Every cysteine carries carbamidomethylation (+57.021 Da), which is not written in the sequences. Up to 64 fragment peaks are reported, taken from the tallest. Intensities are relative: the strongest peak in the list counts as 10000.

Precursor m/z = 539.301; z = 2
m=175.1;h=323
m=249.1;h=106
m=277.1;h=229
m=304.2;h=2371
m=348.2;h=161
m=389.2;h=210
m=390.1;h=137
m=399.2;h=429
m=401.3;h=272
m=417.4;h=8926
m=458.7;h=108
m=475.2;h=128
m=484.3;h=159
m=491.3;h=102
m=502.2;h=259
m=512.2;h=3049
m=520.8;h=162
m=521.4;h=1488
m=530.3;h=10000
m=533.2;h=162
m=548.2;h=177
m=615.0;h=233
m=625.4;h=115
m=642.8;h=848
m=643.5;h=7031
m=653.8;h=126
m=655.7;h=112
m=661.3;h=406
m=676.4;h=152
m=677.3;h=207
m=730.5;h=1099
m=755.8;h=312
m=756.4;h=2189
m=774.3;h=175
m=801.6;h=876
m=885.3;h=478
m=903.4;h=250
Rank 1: EFASLIIER
Match probability: 99%
Modifications: none; Formula: C49H80N12O15; Theoretical neutral mass: 1076.5866 Da; Matched intensity: 57%; Bond coverage: 6 of 8; Order taken from the database: E1-F2
Fragment annotation: 175.1 is y1; 277.1 is b2; 304.2 is y2; 399.2 is y3-H2O; 401.3 is y7^2; 417.4 is y3; 643.5 is y5; 661.3 is b6; 730.5 is y6; 756.4 is b7-H2O; 801.6 is y7; 885.3 is b8-H2O; 903.4 is b8

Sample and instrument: Source species: Rhizobium johnstonii 3841. Experimental condition: strain: 3841; material: bacterial cells (nodule bacteroids mixed with free-living cells); mix: unlabelled pea nodule bacteroids vs 15N-labelled free-living cells (AMS with succinate). Cleavage enzyme: trypsin. Which instrument and fragmentation? LTQ Orbitrap and CID. Expect fragment mass errors of up to 0.5 m/z.